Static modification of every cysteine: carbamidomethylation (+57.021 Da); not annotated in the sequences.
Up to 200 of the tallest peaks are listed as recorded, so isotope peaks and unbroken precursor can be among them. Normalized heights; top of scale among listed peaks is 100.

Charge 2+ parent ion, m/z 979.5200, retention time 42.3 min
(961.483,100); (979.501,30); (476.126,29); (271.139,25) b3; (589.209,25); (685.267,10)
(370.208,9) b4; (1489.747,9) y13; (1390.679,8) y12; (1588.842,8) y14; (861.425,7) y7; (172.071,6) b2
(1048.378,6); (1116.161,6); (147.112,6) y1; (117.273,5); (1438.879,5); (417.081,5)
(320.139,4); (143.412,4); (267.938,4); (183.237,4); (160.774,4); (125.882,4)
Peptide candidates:
- NGVVVVATSNRPPEDLYK (90%)
Formula: C86H140N24O28; Precursor mass error: -0.7 ppm; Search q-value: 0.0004; From protein: AFG1-like ATPase (AFG1L, Q8WV93); Position in protein: 236-253; Taxon: Homo sapiens; Observed mass: 1957.025 Da; Stretches of unproven order: N1-G2, A7-R11, P12-Y17

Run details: The sample originates from Homo sapiens. The peptides come from proteins digested with trypsin. Note that the instrument was Q Exactive HF.